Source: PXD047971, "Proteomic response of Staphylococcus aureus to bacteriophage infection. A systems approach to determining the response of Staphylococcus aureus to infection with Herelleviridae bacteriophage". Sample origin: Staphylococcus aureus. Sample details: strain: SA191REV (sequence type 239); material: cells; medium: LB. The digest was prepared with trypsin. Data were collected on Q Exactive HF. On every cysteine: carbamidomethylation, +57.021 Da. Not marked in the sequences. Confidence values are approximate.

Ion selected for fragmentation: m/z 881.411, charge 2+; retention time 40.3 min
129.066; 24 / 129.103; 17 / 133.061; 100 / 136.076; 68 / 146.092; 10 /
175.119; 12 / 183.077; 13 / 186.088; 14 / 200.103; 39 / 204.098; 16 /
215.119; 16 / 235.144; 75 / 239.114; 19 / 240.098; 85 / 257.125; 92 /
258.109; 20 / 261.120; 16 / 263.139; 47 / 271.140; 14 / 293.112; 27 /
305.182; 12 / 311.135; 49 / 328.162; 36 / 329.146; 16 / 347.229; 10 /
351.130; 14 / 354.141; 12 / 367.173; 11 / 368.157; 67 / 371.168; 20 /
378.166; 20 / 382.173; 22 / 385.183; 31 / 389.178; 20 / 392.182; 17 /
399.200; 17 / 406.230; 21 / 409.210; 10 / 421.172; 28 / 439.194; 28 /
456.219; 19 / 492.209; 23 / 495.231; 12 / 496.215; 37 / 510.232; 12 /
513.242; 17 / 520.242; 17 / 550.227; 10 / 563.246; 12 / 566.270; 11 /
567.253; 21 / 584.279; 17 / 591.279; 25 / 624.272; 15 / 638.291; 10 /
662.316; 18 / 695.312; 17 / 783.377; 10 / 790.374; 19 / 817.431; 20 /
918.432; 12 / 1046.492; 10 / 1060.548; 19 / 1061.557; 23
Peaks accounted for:
mz,ion
133.061,y1
136.076,imm. Y
186.088,y2-18
204.098,y2
235.144,a2
257.125,internal-AQG
261.120,y3
263.139,b2
271.140,internal-QAA
311.135,internal-EQA-18
328.162,internal-AQQ
329.146,internal-EQA
371.168,y4-18
385.183,internal-QQQ
389.178,y4
392.182,b3
399.200,internal-QAAQ
421.172,internal-YEQ
456.219,internal-AQQQ
492.209,internal-YEQA
513.242,internal-QQQQ
520.242,b4
591.279,b5
662.316,b6
790.374,b7
918.432,b8
1046.492,b9
Candidate sequences: {"VYEQAAQQQQQAQGAN": 0.99}
Monoisotopic mass: 1760.8078 Da | Observed mass: 1760.807 Da | Specificity: one end was not made by the enzyme